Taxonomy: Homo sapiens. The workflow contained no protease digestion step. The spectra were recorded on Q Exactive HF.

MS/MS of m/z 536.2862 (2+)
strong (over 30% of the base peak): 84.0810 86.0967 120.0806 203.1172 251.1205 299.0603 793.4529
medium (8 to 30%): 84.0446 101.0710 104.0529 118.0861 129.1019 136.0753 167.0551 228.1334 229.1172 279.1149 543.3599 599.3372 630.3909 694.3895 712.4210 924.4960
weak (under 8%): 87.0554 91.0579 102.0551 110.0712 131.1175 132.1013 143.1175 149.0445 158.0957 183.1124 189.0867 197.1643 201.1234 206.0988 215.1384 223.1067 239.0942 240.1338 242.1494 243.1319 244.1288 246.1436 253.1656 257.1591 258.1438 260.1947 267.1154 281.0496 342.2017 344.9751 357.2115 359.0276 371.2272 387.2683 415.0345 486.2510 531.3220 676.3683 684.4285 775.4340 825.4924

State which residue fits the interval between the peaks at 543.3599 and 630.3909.
Spacing 87.0310 -> serine (S), residue mass 87.0320.

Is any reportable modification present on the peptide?
Negative.

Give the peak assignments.
86.0967 immonium L/I, 104.0529 immonium M, 118.0861 y1+, 120.0806 immonium F, 136.0753 immonium Y, 244.1288 int. SGV, 251.1205 a2+, 257.1591 y2-NH3+, 279.1149 b2+, 357.2115 int. SGVL, 387.2683 y3+, 543.3599 y5+, 630.3909 y6+, 793.4529 y7+, 924.4960 y8+

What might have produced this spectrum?
FMYSGVLRV
Chance of being right: 99%

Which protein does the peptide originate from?
Zinc finger and BTB domain-containing protein 20 (ZBTB20, Q9HC78), residues 157 to 165.

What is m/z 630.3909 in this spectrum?
The ion observed at m/z 630.3909 is y6+. It represents the last 6 residues (SGVLRV), charge 1+.